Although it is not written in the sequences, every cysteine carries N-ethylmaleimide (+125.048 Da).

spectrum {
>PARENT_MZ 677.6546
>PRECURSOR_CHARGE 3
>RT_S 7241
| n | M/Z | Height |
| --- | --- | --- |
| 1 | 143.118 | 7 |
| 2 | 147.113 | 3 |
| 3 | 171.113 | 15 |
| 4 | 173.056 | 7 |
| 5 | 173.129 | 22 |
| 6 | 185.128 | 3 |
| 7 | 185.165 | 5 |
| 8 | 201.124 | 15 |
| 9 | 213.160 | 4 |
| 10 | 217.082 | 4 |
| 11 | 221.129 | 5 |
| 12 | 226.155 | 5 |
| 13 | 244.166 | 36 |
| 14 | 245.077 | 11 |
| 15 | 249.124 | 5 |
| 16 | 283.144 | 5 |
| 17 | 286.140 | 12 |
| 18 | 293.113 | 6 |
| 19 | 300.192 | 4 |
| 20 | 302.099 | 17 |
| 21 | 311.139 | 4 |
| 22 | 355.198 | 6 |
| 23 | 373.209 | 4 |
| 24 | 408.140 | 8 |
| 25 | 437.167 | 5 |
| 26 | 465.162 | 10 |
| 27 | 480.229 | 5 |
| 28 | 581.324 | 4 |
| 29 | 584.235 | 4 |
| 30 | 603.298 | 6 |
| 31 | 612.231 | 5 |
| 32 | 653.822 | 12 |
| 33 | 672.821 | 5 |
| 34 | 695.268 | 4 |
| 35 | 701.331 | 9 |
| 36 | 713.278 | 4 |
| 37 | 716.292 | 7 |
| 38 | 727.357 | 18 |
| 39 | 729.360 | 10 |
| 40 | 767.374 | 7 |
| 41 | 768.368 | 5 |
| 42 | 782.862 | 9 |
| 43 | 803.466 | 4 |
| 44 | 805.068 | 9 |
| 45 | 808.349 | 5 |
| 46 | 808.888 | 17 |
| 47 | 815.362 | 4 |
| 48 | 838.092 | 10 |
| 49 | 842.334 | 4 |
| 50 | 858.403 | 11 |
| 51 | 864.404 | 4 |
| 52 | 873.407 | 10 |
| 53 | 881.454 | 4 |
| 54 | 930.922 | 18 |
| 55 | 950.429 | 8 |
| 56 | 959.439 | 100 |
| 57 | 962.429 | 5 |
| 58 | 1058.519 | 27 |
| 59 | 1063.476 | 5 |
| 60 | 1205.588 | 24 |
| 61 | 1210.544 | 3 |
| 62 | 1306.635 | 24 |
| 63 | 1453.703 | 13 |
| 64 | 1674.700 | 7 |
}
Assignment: IGDEYFTFVTECKEPK
Conf.: very high
Lower-ranked matches: none found
Modified residues: only the fixed ones
Theoretical neutral mass: 2029.9343 Da
Error: +3.8 ppm
Cleavages seen: 13 of 15
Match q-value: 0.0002
From protein: T-complex protein 1 subunit gamma (CCT3, P48605)
Location: 357-372
Measured neutral mass: 2029.942 Da
Residues the ladder does not order: I1-G2, C12-K13
Assignments: 143.118 a2, 147.113 y1, 171.113 b2, 173.056 internal-GD, 173.129 internal-VT-CO, 201.124 internal-VT, 217.082 internal-DE-CO, 221.129 internal-FT-CO, 226.155 y2-H2O, 244.166 y2, 245.077 internal-DE, 249.124 internal-FT, 283.144 internal-YF-CO, 286.140 b3, 293.113 internal-EY, 302.099 internal-GDE, 311.139 internal-YF, 355.198 y3-H2O, 373.209 y3, 408.140 internal-DEY, 465.162 internal-GDEY, 480.229 y7(2+), 603.298 y9(2+), 653.822 y10(2+), 727.357 y11(2+), 729.360 y5, 808.349 b7-H2O, 808.888 y12(2+), 858.403 y6, 864.404 y13-H2O(2+), 873.407 y13(2+), 930.922 y14(2+), 950.429 y15-H2O(2+), 1058.519 y8, 1205.588 y9, 1306.635 y10, 1453.703 y11

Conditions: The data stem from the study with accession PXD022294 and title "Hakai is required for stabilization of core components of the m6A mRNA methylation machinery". Organism of origin: Drosophila melanogaster. Experimental condition: strain: S2R+; material: cells; silac mix: Hakai knockdown (heavy) vs lacZ control knockdown (light), forward. Digest: trypsin. Instrument = Q Exactive Plus; fragmentation = HCD.